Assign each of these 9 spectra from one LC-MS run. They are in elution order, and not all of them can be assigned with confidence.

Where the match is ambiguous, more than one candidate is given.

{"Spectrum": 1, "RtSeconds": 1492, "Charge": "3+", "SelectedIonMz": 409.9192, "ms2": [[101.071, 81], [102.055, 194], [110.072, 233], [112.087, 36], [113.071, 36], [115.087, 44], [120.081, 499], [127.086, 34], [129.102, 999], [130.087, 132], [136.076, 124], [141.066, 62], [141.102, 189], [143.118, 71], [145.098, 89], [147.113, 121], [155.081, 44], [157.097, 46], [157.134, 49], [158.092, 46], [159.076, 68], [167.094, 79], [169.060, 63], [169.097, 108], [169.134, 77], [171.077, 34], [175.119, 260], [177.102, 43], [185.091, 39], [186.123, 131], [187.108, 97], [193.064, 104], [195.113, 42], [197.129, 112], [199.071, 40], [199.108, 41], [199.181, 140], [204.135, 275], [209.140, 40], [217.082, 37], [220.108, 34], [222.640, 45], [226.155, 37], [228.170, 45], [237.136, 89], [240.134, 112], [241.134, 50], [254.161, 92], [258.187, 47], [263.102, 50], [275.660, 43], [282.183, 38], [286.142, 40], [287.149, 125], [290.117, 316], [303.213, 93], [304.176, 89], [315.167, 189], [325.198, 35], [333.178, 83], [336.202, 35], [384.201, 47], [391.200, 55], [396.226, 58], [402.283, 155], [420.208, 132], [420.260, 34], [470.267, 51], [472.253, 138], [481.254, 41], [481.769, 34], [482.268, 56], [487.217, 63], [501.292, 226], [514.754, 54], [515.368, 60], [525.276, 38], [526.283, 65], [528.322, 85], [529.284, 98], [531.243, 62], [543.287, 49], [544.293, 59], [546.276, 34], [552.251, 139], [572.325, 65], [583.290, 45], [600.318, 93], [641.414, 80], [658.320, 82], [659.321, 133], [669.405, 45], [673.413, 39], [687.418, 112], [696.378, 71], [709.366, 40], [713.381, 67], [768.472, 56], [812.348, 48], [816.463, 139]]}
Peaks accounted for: -
First choice: unassigned
Precursor neutral mass: 1226.736 Da

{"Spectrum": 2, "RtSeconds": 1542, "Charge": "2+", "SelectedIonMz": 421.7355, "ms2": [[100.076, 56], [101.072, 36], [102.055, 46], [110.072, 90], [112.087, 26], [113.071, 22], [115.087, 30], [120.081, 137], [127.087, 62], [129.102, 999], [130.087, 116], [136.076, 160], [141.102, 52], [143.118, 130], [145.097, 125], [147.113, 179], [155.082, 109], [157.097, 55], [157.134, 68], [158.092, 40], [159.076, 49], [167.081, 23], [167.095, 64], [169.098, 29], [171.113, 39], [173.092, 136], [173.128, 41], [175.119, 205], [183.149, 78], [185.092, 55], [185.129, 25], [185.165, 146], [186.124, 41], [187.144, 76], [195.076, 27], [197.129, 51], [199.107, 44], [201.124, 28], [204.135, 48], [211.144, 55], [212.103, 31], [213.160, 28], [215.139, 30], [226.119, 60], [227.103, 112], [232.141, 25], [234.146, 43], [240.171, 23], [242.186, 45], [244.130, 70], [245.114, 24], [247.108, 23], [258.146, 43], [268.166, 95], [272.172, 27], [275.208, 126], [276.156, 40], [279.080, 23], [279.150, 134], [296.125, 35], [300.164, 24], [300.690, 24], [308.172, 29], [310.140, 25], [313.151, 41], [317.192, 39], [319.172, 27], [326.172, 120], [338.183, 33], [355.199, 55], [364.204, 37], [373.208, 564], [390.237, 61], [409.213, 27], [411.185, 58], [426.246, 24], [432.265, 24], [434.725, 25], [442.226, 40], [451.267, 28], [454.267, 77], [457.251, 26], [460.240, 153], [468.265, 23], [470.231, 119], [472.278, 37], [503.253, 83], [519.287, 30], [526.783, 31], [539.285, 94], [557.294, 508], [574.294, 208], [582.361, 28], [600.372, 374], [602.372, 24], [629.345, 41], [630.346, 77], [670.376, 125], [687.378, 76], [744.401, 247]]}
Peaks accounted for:
| m/z | ion |
|---|---|
| 147.113 | y1 |
| 276.156 | y2 |
| 373.208 | y3 |
| 460.240 | y4 |
| 557.294 | y5 |
| 279.150 | y5++ |
| 670.376 | y6 |
| 173.092 | b2 |
| 129.102 | y1-H2O |
| 130.087 | y1-NH3 |
| 258.146 | y2-H2O |
| 355.199 | y3-H2O |
| 442.226 | y4-H2O |
| 539.285 | y5-H2O |
| 155.082 | b2-H2O |
| 268.166 | b3-H2O |
| 145.097 | a2 |
| 411.185 | internal PSPE |
| 102.055 | imm E |
First choice: ATLPSPEK 98%
Matched intensity: 42% | Protein: Ubiquitin-like modifier-activating enzyme 1 (UBA1, A0A9L0SGW6) | Precursor neutral mass: 841.456 Da | Residues whose order the peaks leave open: A1-T2

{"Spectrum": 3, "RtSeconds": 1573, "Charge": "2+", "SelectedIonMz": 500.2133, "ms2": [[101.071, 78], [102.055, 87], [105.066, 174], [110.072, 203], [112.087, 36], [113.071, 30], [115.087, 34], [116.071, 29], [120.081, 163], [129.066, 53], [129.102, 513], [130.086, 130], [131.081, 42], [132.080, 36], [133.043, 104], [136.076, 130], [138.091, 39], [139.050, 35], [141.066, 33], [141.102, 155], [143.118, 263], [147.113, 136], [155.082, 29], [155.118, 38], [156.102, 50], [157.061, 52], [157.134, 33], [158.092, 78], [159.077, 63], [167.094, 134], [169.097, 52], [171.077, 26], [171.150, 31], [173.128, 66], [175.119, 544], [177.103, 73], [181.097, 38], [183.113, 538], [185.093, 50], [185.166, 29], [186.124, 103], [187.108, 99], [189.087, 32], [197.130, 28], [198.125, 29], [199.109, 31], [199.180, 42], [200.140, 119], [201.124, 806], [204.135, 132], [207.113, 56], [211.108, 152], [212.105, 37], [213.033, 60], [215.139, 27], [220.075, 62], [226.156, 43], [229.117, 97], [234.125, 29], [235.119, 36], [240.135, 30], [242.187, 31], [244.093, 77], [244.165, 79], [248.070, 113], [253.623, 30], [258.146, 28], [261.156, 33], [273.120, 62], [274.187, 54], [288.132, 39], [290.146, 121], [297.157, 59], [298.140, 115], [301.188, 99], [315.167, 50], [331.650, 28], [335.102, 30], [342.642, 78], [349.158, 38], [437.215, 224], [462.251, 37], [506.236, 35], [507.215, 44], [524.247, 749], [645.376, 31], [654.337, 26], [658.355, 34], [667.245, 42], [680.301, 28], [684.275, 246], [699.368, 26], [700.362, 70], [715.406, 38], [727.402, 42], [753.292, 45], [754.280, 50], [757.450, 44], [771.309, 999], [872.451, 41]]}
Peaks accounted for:
| m/z | ion |
|---|---|
| 175.119 | y1 |
| 290.146 | y2 |
| 437.215 | y3 |
| 524.247 | y4 |
| 684.275 | y5 |
| 342.642 | y5++ |
| 771.309 | y6 |
| 229.117 | b2 |
| 158.092 | y1-NH3 |
| 273.120 | y2-NH3 |
| 506.236 | y4-H2O |
| 507.215 | y4-NH3 |
| 253.623 | y4-H2O++ |
| 667.245 | y5-NH3 |
| 753.292 | y6-H2O |
| 754.280 | y6-NH3 |
| 211.108 | b2-H2O |
| 298.140 | b3-H2O |
| 102.055 | a1 |
| 201.124 | a2 |
| 169.097 | internal VS-H2O |
| 187.108 | internal VS |
| 220.075 | internal SC(cam)-CO |
| 248.070 | internal SC(cam) |
| 335.102 | internal SC(cam)S |
| 112.087 | imm R-NH3 |
| 120.081 | imm F |
| 133.043 | imm C(cam) |
First choice: EVSC(cam)SFDR 98%
Matched intensity: 50% | Precursor neutral mass: 998.412 Da | Residues whose order the peaks leave open: E1-V2

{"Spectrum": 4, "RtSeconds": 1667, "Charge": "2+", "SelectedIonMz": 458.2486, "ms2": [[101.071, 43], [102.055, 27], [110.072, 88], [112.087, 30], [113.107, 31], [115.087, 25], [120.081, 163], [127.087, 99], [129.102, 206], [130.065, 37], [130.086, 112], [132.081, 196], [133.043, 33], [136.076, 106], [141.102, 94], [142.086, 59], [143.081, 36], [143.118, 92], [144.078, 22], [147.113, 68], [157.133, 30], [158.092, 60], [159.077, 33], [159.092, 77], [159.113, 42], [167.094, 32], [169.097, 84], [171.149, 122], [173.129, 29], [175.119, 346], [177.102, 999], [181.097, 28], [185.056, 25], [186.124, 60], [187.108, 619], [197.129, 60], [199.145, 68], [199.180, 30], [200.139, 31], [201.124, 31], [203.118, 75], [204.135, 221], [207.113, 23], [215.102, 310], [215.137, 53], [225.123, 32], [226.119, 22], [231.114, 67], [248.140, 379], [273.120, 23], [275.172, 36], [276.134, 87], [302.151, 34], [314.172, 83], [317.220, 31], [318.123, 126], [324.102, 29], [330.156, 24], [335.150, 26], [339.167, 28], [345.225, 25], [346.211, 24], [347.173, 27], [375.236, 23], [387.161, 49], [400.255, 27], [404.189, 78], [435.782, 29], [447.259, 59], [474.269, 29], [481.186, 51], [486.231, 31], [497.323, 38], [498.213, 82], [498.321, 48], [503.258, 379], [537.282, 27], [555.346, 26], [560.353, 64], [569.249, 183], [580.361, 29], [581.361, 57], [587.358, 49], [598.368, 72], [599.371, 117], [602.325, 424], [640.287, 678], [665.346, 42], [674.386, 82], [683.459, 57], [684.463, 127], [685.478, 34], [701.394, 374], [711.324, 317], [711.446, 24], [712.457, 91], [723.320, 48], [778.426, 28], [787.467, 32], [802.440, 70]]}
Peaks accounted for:
| m/z | ion |
|---|---|
| 175.119 | y1 |
| 404.189 | y3 |
| 503.258 | y4 |
| 602.325 | y5 |
| 701.394 | y6 |
| 215.102 | b2 |
| 314.172 | b3 |
| 158.092 | y1-NH3 |
| 273.120 | y2-NH3 |
| 387.161 | y3-NH3 |
| 486.231 | y4-NH3 |
| 187.108 | a2 |
| 112.087 | imm R-NH3 |
First choice: DVVVVNDR 80%
Precursor neutral mass: 914.483 Da

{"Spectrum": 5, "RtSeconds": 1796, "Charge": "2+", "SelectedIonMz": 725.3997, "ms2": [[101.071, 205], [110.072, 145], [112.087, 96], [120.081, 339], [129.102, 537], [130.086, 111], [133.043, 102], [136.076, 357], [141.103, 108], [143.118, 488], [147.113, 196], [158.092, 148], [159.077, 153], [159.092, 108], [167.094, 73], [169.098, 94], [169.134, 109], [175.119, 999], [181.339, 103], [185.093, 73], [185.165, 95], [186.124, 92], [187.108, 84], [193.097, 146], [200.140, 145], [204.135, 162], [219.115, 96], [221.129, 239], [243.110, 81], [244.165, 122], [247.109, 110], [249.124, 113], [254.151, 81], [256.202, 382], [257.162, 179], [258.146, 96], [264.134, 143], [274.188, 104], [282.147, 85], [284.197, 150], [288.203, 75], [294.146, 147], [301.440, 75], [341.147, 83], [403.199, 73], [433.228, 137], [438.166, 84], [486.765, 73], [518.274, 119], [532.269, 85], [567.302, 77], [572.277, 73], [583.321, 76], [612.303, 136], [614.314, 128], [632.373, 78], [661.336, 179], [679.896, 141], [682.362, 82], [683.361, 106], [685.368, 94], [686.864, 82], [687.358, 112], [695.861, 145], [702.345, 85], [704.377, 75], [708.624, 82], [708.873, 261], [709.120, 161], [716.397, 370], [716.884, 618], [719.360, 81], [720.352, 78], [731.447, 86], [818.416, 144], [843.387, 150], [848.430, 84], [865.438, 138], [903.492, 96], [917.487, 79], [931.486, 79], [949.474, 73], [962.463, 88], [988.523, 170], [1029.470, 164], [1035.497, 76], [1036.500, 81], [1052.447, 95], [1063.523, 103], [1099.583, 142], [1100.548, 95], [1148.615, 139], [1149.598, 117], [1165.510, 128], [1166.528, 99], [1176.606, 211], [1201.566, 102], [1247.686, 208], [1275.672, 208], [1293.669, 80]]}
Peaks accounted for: -
First choice: no confident match
Precursor neutral mass: 1448.785 Da

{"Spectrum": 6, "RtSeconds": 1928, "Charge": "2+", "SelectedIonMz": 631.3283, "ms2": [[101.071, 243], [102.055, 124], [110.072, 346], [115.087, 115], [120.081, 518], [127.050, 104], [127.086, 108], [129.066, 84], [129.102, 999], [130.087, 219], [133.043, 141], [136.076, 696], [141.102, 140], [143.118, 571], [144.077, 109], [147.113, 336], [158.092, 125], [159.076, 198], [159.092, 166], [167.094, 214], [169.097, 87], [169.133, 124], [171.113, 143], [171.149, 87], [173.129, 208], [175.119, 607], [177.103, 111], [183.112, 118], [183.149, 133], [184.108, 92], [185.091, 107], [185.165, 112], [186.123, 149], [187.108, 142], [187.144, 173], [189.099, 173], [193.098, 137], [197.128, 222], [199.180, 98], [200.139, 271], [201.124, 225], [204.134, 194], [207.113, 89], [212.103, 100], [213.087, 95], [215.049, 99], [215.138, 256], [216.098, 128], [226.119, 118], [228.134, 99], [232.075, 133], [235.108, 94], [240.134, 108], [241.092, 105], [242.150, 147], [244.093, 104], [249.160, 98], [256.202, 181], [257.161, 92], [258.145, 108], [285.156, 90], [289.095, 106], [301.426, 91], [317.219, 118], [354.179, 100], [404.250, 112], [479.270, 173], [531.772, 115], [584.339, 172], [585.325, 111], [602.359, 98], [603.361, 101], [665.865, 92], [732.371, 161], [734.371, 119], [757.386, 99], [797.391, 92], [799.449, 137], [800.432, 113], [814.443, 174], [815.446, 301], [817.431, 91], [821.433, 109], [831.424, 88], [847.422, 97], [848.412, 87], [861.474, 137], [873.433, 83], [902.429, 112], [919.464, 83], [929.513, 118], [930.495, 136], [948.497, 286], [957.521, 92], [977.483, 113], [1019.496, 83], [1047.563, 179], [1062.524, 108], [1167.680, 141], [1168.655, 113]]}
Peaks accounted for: -
First choice: none found
Precursor neutral mass: 1260.642 Da

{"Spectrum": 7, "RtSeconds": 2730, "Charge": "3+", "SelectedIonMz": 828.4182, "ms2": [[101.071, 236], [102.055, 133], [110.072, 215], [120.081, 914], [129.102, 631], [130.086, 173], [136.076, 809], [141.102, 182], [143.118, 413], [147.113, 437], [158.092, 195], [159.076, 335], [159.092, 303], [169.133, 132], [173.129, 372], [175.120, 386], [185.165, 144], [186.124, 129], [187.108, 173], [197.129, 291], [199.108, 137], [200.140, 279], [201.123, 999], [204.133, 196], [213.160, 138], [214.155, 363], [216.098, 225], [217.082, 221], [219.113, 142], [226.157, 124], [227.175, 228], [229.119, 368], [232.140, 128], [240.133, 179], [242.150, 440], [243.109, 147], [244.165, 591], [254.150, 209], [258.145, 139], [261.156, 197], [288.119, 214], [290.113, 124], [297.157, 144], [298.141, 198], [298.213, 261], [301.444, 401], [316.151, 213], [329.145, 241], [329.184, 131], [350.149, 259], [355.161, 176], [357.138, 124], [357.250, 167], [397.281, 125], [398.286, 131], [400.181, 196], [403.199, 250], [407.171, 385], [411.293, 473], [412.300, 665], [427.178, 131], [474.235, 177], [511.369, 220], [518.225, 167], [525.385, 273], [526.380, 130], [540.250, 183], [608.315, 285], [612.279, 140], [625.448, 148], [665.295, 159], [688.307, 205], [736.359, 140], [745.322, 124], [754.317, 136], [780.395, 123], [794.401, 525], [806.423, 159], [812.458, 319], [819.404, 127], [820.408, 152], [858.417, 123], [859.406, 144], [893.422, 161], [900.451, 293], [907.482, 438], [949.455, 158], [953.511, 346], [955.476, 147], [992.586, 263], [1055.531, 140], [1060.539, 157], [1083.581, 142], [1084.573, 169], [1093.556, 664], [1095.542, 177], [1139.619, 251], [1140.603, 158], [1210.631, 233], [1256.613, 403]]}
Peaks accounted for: -
First choice: none found
Precursor neutral mass: 2482.233 Da

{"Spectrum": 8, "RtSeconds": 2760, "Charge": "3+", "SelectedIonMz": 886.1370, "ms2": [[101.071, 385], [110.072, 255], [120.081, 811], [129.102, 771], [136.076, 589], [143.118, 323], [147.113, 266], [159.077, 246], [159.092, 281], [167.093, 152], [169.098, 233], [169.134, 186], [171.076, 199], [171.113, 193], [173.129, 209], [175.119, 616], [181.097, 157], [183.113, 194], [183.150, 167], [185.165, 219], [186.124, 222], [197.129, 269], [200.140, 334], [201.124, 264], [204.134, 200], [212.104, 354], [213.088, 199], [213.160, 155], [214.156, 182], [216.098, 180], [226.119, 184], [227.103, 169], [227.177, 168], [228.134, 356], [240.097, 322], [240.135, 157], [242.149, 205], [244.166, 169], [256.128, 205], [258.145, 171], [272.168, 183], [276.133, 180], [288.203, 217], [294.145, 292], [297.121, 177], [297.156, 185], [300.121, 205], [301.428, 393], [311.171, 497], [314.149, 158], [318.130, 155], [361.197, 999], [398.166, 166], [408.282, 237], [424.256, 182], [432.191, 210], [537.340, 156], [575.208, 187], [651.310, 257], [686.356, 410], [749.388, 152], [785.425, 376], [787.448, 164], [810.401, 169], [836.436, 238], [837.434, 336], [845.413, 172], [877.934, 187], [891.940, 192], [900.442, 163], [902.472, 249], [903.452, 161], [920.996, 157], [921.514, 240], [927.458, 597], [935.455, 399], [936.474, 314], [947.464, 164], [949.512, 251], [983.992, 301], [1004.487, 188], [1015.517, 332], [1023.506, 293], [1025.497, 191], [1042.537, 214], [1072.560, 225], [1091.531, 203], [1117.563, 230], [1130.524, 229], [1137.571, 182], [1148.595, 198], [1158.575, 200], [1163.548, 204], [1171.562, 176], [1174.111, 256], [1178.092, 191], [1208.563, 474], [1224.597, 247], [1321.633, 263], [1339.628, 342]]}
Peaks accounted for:
| m/z | ion |
|---|---|
| 175.119 | y1 |
| 361.197 | y2 |
| 686.356 | y5 |
| 785.425 | y6 |
| 900.442 | y7 |
| 1130.524 | y9 |
| 935.455 | y16++ |
| 212.104 | b2 |
| 311.171 | b3 |
| 424.256 | b4 |
| 537.340 | b5 |
| 936.474 | b17++ |
| 1148.595 | b21++ |
| 877.934 | y15-H2O++ |
| 294.145 | b3-NH3 |
| 228.134 | internal LGG |
| 110.072 | imm H |
| 159.092 | imm W |
First choice: NPVLLLHPLGGWTKDDDVPLDWR 98%
Matched intensity: 24% | Protein: 3'-phosphoadenosine 5'-phosphosulfate synthase 2 (PAPSS2, A0A3Q2HJZ9) | Precursor neutral mass: 2655.389 Da | Residues whose order the peaks leave open: N1-P2, L6-H7, P8-K14, P19-D21

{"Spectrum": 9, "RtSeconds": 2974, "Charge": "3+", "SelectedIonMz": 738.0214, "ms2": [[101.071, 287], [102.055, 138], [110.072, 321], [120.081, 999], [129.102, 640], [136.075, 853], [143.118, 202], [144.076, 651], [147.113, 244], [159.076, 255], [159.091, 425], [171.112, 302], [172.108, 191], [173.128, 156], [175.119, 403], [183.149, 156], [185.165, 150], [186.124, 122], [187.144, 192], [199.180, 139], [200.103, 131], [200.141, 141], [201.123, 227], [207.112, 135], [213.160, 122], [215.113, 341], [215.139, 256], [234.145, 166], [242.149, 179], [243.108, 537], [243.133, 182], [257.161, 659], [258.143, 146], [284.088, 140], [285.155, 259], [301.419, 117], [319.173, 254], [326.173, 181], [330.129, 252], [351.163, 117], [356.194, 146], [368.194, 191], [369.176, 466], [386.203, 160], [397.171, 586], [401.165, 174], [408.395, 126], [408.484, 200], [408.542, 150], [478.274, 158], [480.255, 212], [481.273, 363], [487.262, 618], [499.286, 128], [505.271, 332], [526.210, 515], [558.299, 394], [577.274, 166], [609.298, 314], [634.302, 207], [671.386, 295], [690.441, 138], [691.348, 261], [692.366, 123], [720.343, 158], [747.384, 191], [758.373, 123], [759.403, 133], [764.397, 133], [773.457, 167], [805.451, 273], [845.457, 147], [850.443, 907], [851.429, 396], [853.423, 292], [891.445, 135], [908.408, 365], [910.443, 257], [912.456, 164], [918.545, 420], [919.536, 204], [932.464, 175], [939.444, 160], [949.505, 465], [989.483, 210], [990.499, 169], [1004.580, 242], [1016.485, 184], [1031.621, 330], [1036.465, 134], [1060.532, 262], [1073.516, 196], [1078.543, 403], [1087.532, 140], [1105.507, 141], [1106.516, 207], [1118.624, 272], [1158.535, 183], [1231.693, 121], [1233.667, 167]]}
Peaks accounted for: -
First choice: unidentified
Precursor neutral mass: 2211.042 Da

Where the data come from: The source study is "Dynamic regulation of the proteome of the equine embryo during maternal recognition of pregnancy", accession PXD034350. Taxon: Equus caballus. The study examines how the proteome and transcriptome of the equine embryo change during maternal recognition of pregnancy. Embryos were collected by uterine flushing from mares on days 10 to 13 after ovulation, and proteins were compared mainly between small (≤5 mm) and large (≥7 mm) embryos. Embryo samples concentrated on 10K Amicon filters, short SDS-PAGE, in-gel reduction, alkylation, LysC and trypsin digestion; nano-LC on a 50 cm C18 EasySpray column coupled to a Q Exactive HF-X, data-dependent acquisition, MaxQuant analysis. Sample details: material: embryo (conceptus). The digesting enzyme was trypsin. The fragments were produced by HCD.